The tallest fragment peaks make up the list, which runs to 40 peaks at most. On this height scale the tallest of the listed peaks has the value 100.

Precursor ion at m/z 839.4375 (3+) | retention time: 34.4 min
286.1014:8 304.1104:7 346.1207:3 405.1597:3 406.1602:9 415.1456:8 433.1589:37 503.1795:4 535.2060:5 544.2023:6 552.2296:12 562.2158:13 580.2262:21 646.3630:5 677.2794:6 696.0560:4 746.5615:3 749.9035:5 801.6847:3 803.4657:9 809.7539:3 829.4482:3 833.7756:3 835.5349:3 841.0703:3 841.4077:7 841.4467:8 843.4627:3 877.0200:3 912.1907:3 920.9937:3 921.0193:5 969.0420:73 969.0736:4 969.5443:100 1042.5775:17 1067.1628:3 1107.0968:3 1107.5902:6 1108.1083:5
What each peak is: 803.4657 -> y15++; 969.0420 -> y18++; 1042.5775 -> y19++; 1107.0968 -> y20++; 433.1589 -> b4; 580.2262 -> b5; 677.2794 -> b6; 286.1014 -> b3-H2O; 415.1456 -> b4-H2O; 562.2158 -> b5-H2O; 405.1597 -> a4; 552.2296 -> a5; 406.1602 -> int(EEF); 969.5443 -> y18++ M+1; 1107.5902 -> y20++ M+1
Ranking:
* SSEEFPSFGAQVAPKTLPWGPKR (confidence 0.60)
* something else (confidence 0.40)

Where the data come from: This one is from Mus musculus. Conditions of this sample: material: pancreas; extract: endogenous peptide extract. Digestion: none; peptides measured without protease treatment. The instrument used was timsTOF HT.